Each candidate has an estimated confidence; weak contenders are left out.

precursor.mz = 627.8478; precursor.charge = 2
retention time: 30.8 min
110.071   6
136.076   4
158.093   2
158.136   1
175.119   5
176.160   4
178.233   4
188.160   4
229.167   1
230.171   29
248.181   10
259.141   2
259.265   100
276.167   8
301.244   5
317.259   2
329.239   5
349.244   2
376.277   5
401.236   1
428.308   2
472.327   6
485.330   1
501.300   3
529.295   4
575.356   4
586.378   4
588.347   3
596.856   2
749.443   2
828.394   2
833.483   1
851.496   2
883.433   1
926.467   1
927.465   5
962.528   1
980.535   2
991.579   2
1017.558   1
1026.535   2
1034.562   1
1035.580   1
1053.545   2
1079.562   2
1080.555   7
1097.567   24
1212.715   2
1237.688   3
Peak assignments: {"175.119": "y1 +R", "276.167": "y2 +T", "926.467": "y8", "329.239": "b1 +(tmt)-V", "428.308": "b2 +V", "485.330": "b3 +G", "586.378": "b4 +T", "749.443": "b5 +Y", "158.093": "y1-NH3", "259.141": "y2-NH3", "301.244": "a1", "136.076": "imm. Y", "230.171": "tag ion"}
Rank 1: (tmt)-VVGTYTETR
Estimated probability: 90%
Elemental formula: C52[13C]4H92N13[15N]O18; Calculated monoisotopic mass: 1253.6819 Da; Error: -0.6 ppm; Cleavages seen: 7 of 8; Source protein: Ribonuclease R (rnr, O32231); Location: 140-148; Species: Bacillus subtilis; Neutral mass: 1253.681 Da; Order not shown by the fragments: T6-E7

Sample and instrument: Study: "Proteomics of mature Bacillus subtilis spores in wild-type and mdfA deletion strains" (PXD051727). Species sampled: Bacillus subtilis PY79. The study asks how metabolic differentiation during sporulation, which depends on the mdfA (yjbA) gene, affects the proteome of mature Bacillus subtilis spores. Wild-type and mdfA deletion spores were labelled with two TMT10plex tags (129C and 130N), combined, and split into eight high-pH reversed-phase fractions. The sample: strain: PY79; material: mature spores; extract: high pH reversed-phase peptide fraction; fraction: 4. The digestion used trypsin. The data come from Orbitrap Fusion.